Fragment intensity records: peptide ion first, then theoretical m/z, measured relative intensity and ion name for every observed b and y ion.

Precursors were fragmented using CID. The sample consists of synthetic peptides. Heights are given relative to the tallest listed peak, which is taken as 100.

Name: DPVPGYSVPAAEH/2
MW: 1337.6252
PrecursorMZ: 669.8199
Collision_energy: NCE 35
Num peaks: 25
213.087 2 b2
285.119 1 y2
312.155 21 b3
312.161 21 y6++
356.156 1 y3
409.208 1 b4
427.194 1 y4
437.209 1 y8++
466.230 1 b5
514.246 55 y10++
524.246 11 y5
563.780 19 y11++
612.306 1 y12++
623.315 4 y6
629.293 5 b6
710.347 9 y7
716.325 1 b7
815.393 4 b8
873.410 3 y8
930.432 3 y9
983.483 1 b10
1027.484 100 y10
1054.520 1 b11
1126.553 1 y11
1183.563 3 b12

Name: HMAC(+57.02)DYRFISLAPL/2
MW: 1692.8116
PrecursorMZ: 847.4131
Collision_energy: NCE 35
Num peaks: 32
269.107 2 b2
300.192 2 y3
340.144 1 b3
413.276 1 y4
467.687 1 b7++
500.174 1 b4
500.308 1 y5
540.316 1 y9++
541.221 1 b8++
597.763 2 b9++
597.830 2 y10++
613.392 1 y6
615.201 6 b5
641.279 7 b10++
697.821 21 b11++
713.363 1 y12++
733.339 100 b12++
760.460 1 y7
778.265 2 b6
781.866 6 b13++
916.561 1 y8
934.366 2 b7
1079.625 6 y9
1081.434 1 b8
1194.518 6 b9
1194.652 6 y10
1281.550 1 b10
1354.682 1 y11
1394.634 7 b11
1425.719 6 y12
1465.672 19 b12
1562.724 1 b13

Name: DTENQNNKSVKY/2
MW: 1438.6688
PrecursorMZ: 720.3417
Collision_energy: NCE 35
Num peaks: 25
217.082 3 b2
310.176 42 y2
346.124 2 b3
409.245 6 y3
460.167 6 b4
472.707 2 b8++
496.277 21 y4
516.223 2 b9++
547.783 29 y9++
565.757 2 b10++
588.226 11 b5
612.304 15 y10++
624.372 9 y5
629.805 7 b11++
662.828 68 y11++
702.269 15 b6
738.414 5 y6
816.312 7 b7
852.457 16 y7
944.407 5 b8
980.516 7 y8
1031.439 11 b9
1094.559 11 y9
1130.507 100 b10
1223.601 2 y10

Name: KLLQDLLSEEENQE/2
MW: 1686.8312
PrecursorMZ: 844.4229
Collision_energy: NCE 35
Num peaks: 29
242.186 1 b2
276.119 2 y2
355.270 7 b3
390.162 7 y3
456.282 1 b8++
483.329 7 b4
519.205 5 y4
520.803 1 b9++
585.324 1 b10++
598.356 7 b5
648.247 16 y5
706.867 9 b12++
711.440 24 b6
770.896 74 b13++
777.290 13 y6
824.524 100 b7
864.322 41 y7
911.556 24 b8
977.406 18 y8
1040.599 44 b9
1090.490 8 y9
1169.641 23 b10
1205.517 6 y10
1298.684 24 b11
1333.575 6 y11
1412.727 15 b12
1446.659 4 y12
1540.785 1 b13
1559.744 1 y13

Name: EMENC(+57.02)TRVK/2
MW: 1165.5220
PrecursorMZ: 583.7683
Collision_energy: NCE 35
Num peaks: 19
246.181 1 y2
261.090 7 b2
332.184 1 y5++
389.205 5 y6++
390.133 5 b3
402.282 3 y3
453.727 28 y7++
461.181 12 b7++
503.330 12 y4
504.176 12 b4
519.247 55 y8++
663.361 16 y5
664.207 12 b5
765.254 5 b6
777.404 2 y6
906.446 15 y7
921.355 17 b7
1020.424 96 b8
1037.487 100 y8

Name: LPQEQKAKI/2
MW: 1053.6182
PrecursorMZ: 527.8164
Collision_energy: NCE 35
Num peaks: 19
211.144 2 b2
230.168 1 y4++
260.197 4 y2
294.197 1 y5++
331.234 3 y3
339.203 1 b3
422.748 7 y7++
459.329 3 y4
462.269 68 b8++
468.245 4 b4
471.274 100 y8++
587.388 4 y5
596.304 2 b5
716.430 5 y6
724.399 5 b6
795.436 7 b7
844.489 7 y7
923.531 1 b8
941.541 2 y8

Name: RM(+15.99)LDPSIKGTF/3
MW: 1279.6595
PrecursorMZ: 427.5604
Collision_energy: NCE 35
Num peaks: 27
152.576 1 b2++
166.086 31 y1
209.118 1 b3++
266.631 20 b4++
267.134 4 y2
283.171 2 y5++
304.144 6 b2
315.157 3 b5++
324.155 4 y3
326.687 1 y6++
358.673 11 b6++
375.213 26 y7++
417.228 9 b3
432.727 1 y8++
452.250 8 y4
479.263 7 b8++
489.269 1 y9++
532.255 33 b4
558.298 100 b10++
565.334 11 y5
629.308 1 b5
652.366 3 y6
716.340 2 b6
749.419 8 y7
829.424 3 b7
864.446 1 y8
957.519 1 b8